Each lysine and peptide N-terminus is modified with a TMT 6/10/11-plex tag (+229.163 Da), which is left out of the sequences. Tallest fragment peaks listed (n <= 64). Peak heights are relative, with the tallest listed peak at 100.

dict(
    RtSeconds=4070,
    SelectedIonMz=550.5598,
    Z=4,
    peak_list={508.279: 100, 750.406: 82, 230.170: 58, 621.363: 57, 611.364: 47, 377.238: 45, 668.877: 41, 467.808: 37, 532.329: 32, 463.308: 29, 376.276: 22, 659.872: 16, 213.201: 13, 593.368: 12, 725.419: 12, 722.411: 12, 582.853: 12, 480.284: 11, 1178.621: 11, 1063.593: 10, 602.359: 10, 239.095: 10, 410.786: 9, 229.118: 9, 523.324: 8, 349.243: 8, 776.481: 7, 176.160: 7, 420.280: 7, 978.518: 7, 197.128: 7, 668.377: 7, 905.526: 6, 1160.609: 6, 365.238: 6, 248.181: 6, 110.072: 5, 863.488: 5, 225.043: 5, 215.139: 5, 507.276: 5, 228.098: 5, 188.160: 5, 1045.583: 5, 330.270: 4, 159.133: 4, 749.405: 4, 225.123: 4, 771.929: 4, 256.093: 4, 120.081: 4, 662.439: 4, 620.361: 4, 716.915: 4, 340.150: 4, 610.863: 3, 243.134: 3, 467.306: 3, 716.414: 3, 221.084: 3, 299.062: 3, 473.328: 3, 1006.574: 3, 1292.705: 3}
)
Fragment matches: 376.276 (y1 +K), 463.308 (y2 +S), 410.786 (y3 2+ +K), 467.808 (y4 2+ +N), 532.329 (y5 2+ +E), 582.853 (y6 2+ +T), 611.364 (y7 2+ +G), 668.877 (y8 2+ +D), 725.419 (y9 2+ +L), 377.238 (b1 +F), 508.279 (b2 +M), 621.363 (b3 +I), 750.406 (b4 +E), 863.488 (b5 +L), 978.518 (b6 +D), 523.324 (y5-H2O 2+), 602.359 (y7-H2O 2+), 659.872 (y8-H2O 2+), 716.414 (y9-H2O 2+), 349.243 (a1), 480.284 (a2), 593.368 (a3), 722.411 (a4), 215.139 (int(IE-CO)), 225.123 (int(IE-H2O)), 229.118 (int(LD)), 243.134 (int(IE)), 120.081 (immonium F), 230.170 (intact tag), 716.915 (y9-H2O 2+ isotope)
Putative peptide: FMIELDGTENKSK
Match confidence: 99%
Elemental formula: C89[13C]12H166N19[15N]3O29S
Explained intensity: 79%
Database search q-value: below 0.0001
Taxon: Equus caballus
Neutral mass: 2198.210 Da
Order not fixed by the main ion series: none

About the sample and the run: The sample is from Equus caballus. Recorded for this sample: strain: Warmblood; material: gluteus medius muscle; mixed groups: myofibrillar myopathy and control horses in one TMT10 set; extract: RIPA buffer protein extract, tryptic peptides. The digest was prepared with trypsin. Acquired on Q Exactive HF.